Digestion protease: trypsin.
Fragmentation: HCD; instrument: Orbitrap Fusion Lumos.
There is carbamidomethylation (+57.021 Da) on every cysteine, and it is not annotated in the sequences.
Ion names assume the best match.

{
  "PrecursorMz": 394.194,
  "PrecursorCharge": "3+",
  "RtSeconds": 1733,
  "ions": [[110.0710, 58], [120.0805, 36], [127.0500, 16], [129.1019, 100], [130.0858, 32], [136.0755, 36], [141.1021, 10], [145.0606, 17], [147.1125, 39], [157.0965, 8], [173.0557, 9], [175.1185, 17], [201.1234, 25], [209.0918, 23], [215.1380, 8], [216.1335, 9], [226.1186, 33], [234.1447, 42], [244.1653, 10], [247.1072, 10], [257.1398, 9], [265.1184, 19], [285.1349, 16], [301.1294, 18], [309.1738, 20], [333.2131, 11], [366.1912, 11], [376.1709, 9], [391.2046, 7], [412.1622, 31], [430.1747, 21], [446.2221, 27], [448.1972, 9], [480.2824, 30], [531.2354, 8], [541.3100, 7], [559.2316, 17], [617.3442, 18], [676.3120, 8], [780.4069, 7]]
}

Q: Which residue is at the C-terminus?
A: Lysine [K].

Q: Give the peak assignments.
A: 110.0710 is imm(H); 120.0805 is imm(F); 129.1019 is y1-H2O; 130.0858 is y1-NH3; 136.0755 is imm(Y); 145.0606 is a2; 147.1125 is y1; 157.0965 is internal-GV; 173.0557 is b2; 216.1335 is y2-H2O; 234.1447 is y2; 257.1398 is internal-HF-CO; 285.1349 is internal-HF; 301.1294 is internal-YH; 309.1738 is y5++; 333.2131 is y3; 412.1622 is internal-EYH-H2O; 430.1747 is internal-EYH; 446.2221 is y7-H2O++; 448.1972 is internal-YHF; 480.2824 is y4; 617.3442 is y5; 780.4069 is y6

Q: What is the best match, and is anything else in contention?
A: DGVEYHFVSK - very strong, 99%

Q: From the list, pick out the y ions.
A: y1, y2, y3, y4, y5 and y6.

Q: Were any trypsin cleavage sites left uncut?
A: None present.

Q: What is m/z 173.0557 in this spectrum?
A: m/z 173.0557 is due to b2, that is, the first 2 residues (DG), charge 1+.